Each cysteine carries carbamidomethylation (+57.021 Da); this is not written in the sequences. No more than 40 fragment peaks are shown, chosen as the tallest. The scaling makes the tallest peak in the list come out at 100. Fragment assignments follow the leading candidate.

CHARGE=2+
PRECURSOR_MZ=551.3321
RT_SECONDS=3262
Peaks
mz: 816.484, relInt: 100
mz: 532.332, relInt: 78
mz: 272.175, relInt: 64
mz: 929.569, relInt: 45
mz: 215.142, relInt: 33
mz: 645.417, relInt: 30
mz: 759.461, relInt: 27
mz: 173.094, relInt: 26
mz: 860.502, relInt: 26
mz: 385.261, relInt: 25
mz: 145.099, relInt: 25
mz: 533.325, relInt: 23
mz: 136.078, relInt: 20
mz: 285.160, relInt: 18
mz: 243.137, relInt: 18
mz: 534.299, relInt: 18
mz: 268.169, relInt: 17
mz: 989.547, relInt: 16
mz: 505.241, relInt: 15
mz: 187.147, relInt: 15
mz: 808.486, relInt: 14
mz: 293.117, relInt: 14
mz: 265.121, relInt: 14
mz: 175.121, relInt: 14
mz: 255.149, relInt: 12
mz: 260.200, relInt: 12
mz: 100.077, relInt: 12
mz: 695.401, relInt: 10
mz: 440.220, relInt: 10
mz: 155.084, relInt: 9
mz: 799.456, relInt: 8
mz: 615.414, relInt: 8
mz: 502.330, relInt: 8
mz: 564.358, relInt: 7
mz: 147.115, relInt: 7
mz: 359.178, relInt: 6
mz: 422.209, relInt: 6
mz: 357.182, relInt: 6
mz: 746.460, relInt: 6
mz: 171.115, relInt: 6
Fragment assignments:
145.099 a(2)
155.084 b(2)-H2O
171.115 int(LG)
173.094 b(2)
175.121 y(1)
187.147 int(TL-CO)
215.142 int(TL)
255.149 y(2)-NH3
268.169 b(3)-H2O
272.175 y(2)
285.160 int(LGN)
385.261 y(3)
440.220 b(5)-NH3
532.332 y(4)
645.417 y(5)
759.461 y(6)
799.456 y(7)-NH3
816.484 y(7)
929.569 y(8)
Assignment: ATLGNLFIPR
Match probability: 99%
Mods: none
Formula: C51H84N14O13
Intensity explained: 68%
Cleavages seen: 8 of 9
Residues whose order the peaks leave open: A1-T2

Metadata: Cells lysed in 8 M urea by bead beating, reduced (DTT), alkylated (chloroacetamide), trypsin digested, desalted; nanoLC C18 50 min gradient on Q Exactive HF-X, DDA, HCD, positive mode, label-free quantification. Experimental condition: material: bacterial cells; medium: meat simulation medium; time: exponential growth phase. The enzyme used for digestion was trypsin. Data were collected with HCD fragmentation on Q Exactive HF-X.